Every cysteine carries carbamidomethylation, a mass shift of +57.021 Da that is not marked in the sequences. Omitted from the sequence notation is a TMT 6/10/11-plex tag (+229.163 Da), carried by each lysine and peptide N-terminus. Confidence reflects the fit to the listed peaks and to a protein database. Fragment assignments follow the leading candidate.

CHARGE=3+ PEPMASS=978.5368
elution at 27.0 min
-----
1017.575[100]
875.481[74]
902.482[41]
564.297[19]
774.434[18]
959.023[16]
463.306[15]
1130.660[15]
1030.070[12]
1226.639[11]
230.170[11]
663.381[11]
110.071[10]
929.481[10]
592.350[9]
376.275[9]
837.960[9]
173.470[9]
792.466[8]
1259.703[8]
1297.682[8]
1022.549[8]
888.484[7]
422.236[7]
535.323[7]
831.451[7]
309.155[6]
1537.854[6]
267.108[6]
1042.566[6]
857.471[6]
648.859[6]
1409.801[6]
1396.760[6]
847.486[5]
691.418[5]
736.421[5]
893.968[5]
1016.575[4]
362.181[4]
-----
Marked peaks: y1 (376.28), y2 (463.31), y3 (592.35), y4 (691.42), y5 (792.47), y7 (1017.58), y8 (1130.66), y9 (1259.70), y10 (1396.76), y16²⁺ (1030.07), b3 (564.30), b5 (774.43), b6 (875.48), b11 (1409.80), b12 (1537.85), b13²⁺ (837.96), b14²⁺ (902.48), b15²⁺ (959.02), b6-H2O (857.47), b14-NH3²⁺ (893.97), a6 (847.49), int(HE) (267.11), int(PPN) (309.16), int(PPNL) (422.24), int(PPNLL) (535.32), int(PPNLLQ) (663.38), immonium H (110.07), tag ion (230.17)
Candidates, best first:
1. GYNPLTPPNLLQHEIPQTVESK (prob. 99%)
Formula: C127[13C]8H215N31[15N]2O39
Backbone bonds with an ion: 13 of 21
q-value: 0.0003
Taxon: Chaetomium thermophilum
Measured neutral mass: 2932.589 Da
Order taken from the database: G1-N3, P4-L5, P7-L11, P16-Q17

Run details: Derived from Thermochaetoides thermophila. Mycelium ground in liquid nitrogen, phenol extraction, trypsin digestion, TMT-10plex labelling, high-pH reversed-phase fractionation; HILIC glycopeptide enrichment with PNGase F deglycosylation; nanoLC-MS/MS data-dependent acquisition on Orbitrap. Sample conditions: strain: CGMCC 3.17990; material: mycelium; medium: CCM medium; time: 3 days growth; temperature: 30, 50 and 55 °C mixed in one TMT set; fraction: 8. The peptides result from digestion with trypsin. Fragmentation was carried out by HCD, with Q Exactive Plus as the instrument.